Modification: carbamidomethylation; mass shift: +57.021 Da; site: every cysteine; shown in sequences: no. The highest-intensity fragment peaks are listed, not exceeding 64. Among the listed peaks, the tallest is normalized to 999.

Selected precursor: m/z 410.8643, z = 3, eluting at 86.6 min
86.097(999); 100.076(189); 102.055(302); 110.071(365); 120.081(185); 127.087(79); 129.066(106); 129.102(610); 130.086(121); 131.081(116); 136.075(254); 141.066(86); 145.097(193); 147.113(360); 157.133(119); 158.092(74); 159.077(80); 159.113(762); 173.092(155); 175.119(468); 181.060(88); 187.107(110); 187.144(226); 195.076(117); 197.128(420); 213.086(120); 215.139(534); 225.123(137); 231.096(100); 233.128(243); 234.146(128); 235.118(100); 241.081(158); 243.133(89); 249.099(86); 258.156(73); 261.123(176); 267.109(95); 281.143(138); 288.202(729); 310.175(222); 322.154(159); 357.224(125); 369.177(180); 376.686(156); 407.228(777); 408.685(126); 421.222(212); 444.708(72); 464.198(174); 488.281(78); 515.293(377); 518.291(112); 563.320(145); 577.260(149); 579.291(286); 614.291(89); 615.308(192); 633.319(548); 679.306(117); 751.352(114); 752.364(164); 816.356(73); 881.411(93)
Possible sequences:
* ATIEHEM[Oxidation]DLR: 99%
Modified residues: oxidation on M7; Molecular formula: C50H83N15O19S; Intensity explained: 30%; Cleavages seen: 5 of 9; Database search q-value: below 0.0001; Protein: ATPase family AAA domain containing 3 (atad3, Q6NZU8); Protein's organism: Danio rerio; Observed mass: 1229.571 Da
Peaks accounted for:
- y1, 175.119
- y2, 288.202
- y5, 679.306
- y6++, 408.685
- b2, 173.092
- y1-NH3, 158.092
- y5-CH4SO, 615.308
- y6-CH4SO, 752.364
- y6-CH4SO++, 376.686
- y7-CH4SO, 881.411
- y7-H2O++, 464.198
- a2, 145.097
- immonium L/I, 86.097
- immonium E, 102.055
- immonium H, 110.071

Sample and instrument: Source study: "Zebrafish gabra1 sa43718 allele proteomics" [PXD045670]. Derived from Danio rerio. Experimental condition: material: whole brain homogenate. Digestion protease: trypsin. The instrument in this experiment was Q Exactive.